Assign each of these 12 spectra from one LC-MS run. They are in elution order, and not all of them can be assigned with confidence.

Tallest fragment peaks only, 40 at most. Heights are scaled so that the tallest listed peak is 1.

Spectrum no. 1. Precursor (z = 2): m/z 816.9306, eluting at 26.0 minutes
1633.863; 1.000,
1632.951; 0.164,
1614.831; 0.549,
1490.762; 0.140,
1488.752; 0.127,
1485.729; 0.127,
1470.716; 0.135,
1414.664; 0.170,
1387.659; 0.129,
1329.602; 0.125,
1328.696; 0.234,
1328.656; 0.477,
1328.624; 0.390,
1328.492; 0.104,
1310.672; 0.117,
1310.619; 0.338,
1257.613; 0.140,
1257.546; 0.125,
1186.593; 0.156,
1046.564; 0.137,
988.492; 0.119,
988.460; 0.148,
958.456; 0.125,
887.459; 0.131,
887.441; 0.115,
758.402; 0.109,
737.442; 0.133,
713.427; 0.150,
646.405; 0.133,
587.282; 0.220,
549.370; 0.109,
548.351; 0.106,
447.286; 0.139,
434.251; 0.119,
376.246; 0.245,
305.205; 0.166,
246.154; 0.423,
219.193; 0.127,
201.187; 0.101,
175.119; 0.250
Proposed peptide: [+304.2054]-AAVELEEPEDAR
ID confidence: 99%
Other contenders: none found
Fragment annotation: 246.154 [y2] | 175.119 [y1] | 376.246 [b1] | 587.282 [y5] | 1257.613 [y11] | 447.286 [b2] | 1046.564 [b7] | 958.456 [y8]

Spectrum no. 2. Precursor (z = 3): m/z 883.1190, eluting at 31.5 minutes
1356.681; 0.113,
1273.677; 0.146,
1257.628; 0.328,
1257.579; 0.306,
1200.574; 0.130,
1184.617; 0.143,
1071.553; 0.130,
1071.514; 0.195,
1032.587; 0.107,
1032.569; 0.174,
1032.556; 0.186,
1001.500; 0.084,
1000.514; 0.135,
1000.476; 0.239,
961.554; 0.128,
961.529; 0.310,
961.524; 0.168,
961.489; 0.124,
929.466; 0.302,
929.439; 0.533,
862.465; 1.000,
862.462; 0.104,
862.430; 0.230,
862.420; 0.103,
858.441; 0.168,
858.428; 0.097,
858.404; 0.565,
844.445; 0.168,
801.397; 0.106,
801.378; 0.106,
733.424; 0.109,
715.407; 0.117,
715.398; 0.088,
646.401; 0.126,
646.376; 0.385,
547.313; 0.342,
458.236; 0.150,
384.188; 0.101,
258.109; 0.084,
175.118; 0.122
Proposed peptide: [+304.2054]-GGQVSEVASTAVGEAAAGSQQGPER
ID confidence: 99%
Other contenders: none found
Fragment annotation: 858.404 [y8] | 929.439 [y9] | 646.376 [b4] | 547.313 [b3] | 1257.579 [y13] | 1000.476 [y10] | 1071.514 [y11] | 1032.569 [b8] | 961.524 [b7] | 844.445 [b6-H2O] | 458.236 [y4] | 1273.677 [b11-H2O] | 1200.574 [y12] | 175.118 [y1] | 715.407 [b5-H2O] | 733.424 [b5] | 801.378 [y7] | 862.462 [b6] | 384.188 [y3-NH3] | 258.109 [internal-GEA]

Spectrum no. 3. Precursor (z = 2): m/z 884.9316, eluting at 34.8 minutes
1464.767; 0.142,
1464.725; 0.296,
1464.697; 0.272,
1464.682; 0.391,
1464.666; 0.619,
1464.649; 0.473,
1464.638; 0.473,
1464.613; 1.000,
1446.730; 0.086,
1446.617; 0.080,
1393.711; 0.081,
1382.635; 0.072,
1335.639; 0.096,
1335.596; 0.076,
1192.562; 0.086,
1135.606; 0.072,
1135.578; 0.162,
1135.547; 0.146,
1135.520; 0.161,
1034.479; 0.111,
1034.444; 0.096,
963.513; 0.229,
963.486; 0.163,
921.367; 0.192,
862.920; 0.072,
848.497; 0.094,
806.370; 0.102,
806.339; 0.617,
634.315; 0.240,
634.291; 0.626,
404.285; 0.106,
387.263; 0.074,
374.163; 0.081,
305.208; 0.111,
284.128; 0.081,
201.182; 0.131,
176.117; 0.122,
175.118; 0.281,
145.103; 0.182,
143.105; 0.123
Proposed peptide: [+304.2054]-AEESEAAAGFDVLR
ID confidence: 60%
Other contenders: something unlisted (prob. 40%)
Fragment annotation: 175.118 [y1] | 1135.578 [y11] | 1382.635 [b11]

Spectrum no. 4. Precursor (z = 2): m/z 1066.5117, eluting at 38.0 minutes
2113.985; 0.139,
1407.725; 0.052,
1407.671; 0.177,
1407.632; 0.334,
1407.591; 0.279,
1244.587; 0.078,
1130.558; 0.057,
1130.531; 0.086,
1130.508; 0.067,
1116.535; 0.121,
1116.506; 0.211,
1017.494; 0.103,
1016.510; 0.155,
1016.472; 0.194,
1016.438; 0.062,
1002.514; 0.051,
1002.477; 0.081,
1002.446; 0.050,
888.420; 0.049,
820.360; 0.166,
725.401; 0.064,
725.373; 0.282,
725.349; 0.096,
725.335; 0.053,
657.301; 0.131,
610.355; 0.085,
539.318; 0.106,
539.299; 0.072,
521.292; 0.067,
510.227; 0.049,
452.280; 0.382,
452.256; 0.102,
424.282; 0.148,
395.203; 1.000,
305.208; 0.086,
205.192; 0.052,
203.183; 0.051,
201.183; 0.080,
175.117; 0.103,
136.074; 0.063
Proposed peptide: [+304.2054]-FSADYNNPVYFDGYR
ID confidence: 99%
Other contenders: none found
Fragment annotation: 395.203 [y3] | 452.280 [b1] | 1407.632 [y11] | 725.373 [b4] | 1016.472 [y8] | 820.360 [y6] | 424.282 [a1] | 657.301 [y5] | 1116.535 [b7] | 539.318 [b2] | 175.117 [y1] | 1130.531 [y9] | 610.355 [b3] | 1002.477 [b6] | 1244.587 [y10] | 136.074 [Imm-Y] | 510.227 [y4]

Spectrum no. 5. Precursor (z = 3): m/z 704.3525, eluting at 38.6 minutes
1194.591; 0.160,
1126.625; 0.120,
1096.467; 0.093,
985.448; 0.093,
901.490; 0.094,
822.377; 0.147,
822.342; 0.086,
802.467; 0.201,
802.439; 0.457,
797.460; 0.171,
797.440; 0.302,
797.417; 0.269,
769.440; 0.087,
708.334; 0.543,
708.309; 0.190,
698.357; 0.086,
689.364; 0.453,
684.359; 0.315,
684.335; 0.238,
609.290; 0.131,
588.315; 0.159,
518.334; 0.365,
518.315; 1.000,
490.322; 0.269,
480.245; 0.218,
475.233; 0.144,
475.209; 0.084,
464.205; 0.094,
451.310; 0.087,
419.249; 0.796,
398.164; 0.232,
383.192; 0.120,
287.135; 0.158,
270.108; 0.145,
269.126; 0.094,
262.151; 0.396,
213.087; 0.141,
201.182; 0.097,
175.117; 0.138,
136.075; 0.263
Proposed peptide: [+304.2054]-NVPPGLDEYNPFSDSR
ID confidence: 99%
Other contenders: none found
Fragment annotation: 518.315 [b2] | 419.249 [b1] | 708.334 [y6] | 262.151 [y2] | 490.322 [a2] | 136.075 [Imm-Y] | 480.245 [internal-PPGLD] | 822.377 [y7] | 175.117 [y1] | 1126.625 [b8] | 383.192 [internal-PGLD] | 464.205 [y4] | 985.448 [y8] | 1096.467 [y9-H2O] | 769.440 [b5] | 698.357 [precursor-H2O^3]

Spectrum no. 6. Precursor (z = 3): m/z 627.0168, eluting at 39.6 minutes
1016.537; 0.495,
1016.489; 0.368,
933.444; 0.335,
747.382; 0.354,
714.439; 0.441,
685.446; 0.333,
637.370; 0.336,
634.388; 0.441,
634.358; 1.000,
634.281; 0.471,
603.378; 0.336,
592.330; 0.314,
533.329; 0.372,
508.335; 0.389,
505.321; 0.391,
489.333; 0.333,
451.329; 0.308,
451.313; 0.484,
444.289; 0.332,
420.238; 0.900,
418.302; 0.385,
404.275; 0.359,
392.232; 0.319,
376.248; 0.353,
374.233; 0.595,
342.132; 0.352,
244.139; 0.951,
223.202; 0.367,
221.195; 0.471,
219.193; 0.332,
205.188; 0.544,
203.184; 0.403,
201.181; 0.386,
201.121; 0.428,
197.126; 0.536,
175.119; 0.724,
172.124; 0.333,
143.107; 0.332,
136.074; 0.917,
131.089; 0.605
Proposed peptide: [+304.2054]-ALLTVTTQISQDER
ID confidence: 90%
Other contenders: none found
Fragment annotation: 175.119 [y1] | 634.281 [y5] | 376.248 [b1] | 489.333 [b2] | 685.446 [b4-H2O]

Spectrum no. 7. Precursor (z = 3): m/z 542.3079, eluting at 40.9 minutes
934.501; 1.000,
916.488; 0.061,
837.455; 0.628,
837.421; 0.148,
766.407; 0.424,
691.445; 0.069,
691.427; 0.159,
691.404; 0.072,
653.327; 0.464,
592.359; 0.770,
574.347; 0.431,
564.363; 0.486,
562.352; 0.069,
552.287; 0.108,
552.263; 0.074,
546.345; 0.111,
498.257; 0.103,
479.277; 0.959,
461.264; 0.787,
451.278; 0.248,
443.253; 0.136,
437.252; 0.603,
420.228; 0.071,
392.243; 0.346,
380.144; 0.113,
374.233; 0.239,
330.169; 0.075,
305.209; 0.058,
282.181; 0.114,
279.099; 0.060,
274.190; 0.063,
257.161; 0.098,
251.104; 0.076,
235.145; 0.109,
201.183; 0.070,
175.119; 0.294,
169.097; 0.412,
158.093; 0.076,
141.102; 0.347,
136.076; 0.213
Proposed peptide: [+304.2054]-SSLVPALTDYVR
ID confidence: 99%
Other contenders: none found
Fragment annotation: 934.501 [y8] | 479.277 [b2] | 461.264 [b2-H2O] | 592.359 [b3] | 837.455 [y7] | 437.252 [y3] | 564.363 [a3] | 653.327 [y5] | 574.347 [b3-H2O] | 766.407 [y6] | 169.097 [internal-PA] | 141.102 [internal-PA-CO] | 392.243 [b1] | 175.119 [y1] | 451.278 [a2] | 136.076 [Imm-Y] | 691.427 [b4] | 282.181 [internal-PAL] | 380.144 [internal-TDY] | 552.287 [y4] | 498.257 [internal-PALTD] | 257.161 [y2-NH3] | 251.104 [internal-DY-CO] | 158.093 [y1-NH3] | 330.169 [internal-LTD] | 420.228 [y3-NH3] | 274.190 [y2] | 916.488 [y8-H2O] | 279.099 [internal-DY]

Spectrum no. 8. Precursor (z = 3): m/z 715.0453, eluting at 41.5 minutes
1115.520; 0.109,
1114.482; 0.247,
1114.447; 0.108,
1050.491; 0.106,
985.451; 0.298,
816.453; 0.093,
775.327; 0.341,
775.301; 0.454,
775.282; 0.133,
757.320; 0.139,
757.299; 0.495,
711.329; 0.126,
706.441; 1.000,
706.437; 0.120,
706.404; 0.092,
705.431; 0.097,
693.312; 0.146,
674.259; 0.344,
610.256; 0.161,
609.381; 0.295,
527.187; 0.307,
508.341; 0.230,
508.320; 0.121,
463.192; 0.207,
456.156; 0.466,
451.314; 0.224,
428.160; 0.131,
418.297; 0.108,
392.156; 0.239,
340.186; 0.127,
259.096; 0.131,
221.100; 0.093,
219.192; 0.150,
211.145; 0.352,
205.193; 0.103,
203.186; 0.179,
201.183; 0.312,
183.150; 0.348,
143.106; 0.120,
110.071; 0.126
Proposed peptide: [+42.0106]-M[+15.9949]EHAFTPLEPLLPTGK[+304.2054]
ID confidence: 98%
Other contenders: none found
Fragment annotation: 706.441 [y4] | 757.299 [b6-H2O] | 456.156 [b3] | 775.301 [b6] | 211.145 [internal-PL] | 183.150 [internal-PL-CO] | 674.259 [b5] | 527.187 [b4] | 985.451 [b8] | 609.381 [y3] | 1114.482 [b9] | 392.156 [b3-CH4SO] | 508.341 [y2] | 451.314 [y1] | 463.192 [b4-CH4SO] | 610.256 [b5-CH4SO] | 428.160 [a3] | 340.186 [internal-PLE] | 110.071 [Imm-H] | 1050.491 [b9-CH4SO]

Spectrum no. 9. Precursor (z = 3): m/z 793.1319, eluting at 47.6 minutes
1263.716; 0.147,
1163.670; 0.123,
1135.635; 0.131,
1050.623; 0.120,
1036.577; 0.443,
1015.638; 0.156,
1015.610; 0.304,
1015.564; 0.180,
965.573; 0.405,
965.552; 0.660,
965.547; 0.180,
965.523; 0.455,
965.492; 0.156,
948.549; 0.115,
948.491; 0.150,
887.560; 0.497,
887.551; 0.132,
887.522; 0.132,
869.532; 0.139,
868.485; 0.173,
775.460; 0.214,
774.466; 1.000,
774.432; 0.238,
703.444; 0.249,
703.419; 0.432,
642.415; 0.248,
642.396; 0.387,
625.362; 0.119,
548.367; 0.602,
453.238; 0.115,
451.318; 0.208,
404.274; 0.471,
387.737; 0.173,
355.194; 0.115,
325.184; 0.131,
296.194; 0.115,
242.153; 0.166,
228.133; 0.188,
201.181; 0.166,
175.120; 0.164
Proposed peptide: [+304.2054]-VLADALQVGAVAPPEPGLSLR
ID confidence: 99%
Other contenders: none found
Fragment annotation: 774.466 [b5] | 404.274 [b1] | 1036.577 [y10] | 703.419 [b4] | 642.396 [y6] | 1015.610 [b7] | 228.133 [internal-QV] | 965.547 [y9] | 868.485 [y8] | 175.120 [y1] | 1263.716 [y13] | 869.532 [b6-H2O] | 887.551 [b6] | 1135.635 [y11] | 625.362 [y6-NH3]

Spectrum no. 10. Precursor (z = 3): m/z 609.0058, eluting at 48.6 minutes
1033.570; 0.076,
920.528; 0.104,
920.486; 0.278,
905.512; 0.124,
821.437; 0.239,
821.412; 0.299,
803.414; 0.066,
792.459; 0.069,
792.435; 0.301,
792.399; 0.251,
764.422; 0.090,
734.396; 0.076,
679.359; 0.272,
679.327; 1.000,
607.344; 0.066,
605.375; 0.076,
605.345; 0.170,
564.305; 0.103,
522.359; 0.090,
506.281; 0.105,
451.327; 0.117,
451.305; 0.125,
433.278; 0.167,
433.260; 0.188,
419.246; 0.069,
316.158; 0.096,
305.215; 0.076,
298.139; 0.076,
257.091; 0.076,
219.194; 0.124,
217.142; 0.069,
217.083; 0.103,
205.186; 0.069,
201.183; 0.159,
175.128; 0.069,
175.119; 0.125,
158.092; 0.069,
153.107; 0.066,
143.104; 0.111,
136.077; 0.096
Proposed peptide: [+304.2054]-QMDIIVSEVSMIR
ID confidence: 99%
Other contenders: none found
Fragment annotation: 679.327 [b3] | 792.435 [b4] | 821.412 [y7] | 920.486 [y8] | 605.345 [y5] | 433.278 [b1] | 175.119 [y1] | 905.512 [b5] | 506.281 [y4] | 217.083 [internal-SE] | 564.305 [b2] | 1033.570 [y9] | 734.396 [y6] | 305.215 [whole tag] | 158.092 [y1-NH3] | 419.246 [y3] | 803.414 [y7-H2O]

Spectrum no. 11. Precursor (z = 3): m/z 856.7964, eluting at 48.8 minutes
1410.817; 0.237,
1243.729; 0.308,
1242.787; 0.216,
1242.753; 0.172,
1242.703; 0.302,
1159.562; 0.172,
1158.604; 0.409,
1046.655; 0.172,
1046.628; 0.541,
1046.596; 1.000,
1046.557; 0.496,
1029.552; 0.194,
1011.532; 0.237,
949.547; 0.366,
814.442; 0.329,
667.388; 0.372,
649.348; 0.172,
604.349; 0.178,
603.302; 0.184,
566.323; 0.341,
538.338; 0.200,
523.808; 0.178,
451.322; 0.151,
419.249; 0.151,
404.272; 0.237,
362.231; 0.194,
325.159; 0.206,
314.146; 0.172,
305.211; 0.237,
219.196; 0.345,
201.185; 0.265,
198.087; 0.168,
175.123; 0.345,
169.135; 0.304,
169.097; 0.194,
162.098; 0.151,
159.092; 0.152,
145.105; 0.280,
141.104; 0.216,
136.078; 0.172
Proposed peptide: [+304.2054]-GGFTFGGTEPAPVPSASLFVLGR
ID confidence: 90%
Other contenders: none found
Fragment annotation: 1046.596 [y10] | 949.547 [y9] | 566.323 [b3] | 814.442 [b5] | 1242.703 [y12] | 1410.817 [y14] | 305.211 [whole tag] | 1011.532 [b8-H2O] | 538.338 [a3] | 362.231 [b1] | 523.808 [y10^2] | 419.249 [b2]

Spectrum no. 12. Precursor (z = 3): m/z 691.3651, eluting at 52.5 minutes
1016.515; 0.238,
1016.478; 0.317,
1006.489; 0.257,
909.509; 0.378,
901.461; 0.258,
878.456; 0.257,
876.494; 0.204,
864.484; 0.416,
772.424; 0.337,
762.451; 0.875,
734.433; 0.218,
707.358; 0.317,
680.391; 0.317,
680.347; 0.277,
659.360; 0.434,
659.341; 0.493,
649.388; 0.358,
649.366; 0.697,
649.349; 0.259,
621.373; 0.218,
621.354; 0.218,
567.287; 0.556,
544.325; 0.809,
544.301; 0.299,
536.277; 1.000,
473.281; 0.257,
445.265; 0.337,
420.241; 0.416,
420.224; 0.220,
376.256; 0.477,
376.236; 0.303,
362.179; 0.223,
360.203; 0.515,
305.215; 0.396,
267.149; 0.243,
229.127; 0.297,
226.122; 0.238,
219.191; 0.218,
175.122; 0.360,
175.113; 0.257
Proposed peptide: [+304.2054]-AC[+57.0215]LIFFDEIDAIGGAR
ID confidence: 99%
Other contenders: none found
Fragment annotation: 536.277 [b2] | 762.451 [b4] | 544.325 [y6] | 649.366 [b3] | 360.203 [y4] | 659.341 [y7] | 376.256 [b1] | 305.215 [whole tag] | 909.509 [b5] | 175.122 [y1] | 772.424 [y8] | 229.127 [y2-NH3] | 901.461 [y9] | 473.281 [y5] | 1016.515 [y10] | 621.373 [a3]

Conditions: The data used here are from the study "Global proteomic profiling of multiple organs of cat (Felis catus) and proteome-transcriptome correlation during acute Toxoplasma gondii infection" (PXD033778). The material is from Felis catus. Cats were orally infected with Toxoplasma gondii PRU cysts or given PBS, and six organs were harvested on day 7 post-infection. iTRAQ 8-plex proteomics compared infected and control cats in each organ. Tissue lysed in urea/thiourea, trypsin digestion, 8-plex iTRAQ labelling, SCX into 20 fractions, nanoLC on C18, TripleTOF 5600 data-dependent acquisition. The sample: time: 7 days post-infection. Protein digestion was performed with trypsin. Acquired on TripleTOF 5600.